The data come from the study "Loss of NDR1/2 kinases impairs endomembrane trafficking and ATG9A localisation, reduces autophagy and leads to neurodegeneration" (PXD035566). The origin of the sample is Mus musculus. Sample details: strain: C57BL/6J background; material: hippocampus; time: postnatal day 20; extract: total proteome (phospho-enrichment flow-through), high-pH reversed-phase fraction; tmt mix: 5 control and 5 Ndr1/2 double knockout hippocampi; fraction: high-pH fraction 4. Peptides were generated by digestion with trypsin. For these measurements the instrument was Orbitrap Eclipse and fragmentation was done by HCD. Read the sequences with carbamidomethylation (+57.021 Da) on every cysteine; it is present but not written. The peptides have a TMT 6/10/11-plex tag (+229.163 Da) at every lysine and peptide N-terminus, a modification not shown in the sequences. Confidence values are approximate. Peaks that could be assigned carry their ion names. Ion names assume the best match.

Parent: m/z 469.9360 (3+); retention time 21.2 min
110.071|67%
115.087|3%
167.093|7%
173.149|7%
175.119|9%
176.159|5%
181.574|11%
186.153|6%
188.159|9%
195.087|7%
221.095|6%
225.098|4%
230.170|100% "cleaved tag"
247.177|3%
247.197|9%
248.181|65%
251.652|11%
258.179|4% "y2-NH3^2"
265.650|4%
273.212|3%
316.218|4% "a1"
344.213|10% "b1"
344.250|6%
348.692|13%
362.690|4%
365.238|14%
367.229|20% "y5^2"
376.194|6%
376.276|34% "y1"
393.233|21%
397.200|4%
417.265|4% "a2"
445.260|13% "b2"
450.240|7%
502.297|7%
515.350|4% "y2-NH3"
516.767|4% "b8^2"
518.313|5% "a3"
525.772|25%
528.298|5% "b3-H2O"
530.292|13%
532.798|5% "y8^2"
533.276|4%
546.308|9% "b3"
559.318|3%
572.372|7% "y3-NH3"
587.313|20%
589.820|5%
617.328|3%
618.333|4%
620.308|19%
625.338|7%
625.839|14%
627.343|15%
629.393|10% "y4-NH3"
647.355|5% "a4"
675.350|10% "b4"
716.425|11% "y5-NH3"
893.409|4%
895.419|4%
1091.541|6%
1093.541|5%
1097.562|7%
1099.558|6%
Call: NTTESGGRK
Chance of being right: 99%
Next best: none found
Chemical formula: C52[13C]8H104N16[15N]2O20
Calculated monoisotopic mass: 1406.7883 Da
Intensity explained: 35%
Taxon: Mus musculus
Order not fixed by the main ion series: S5-R8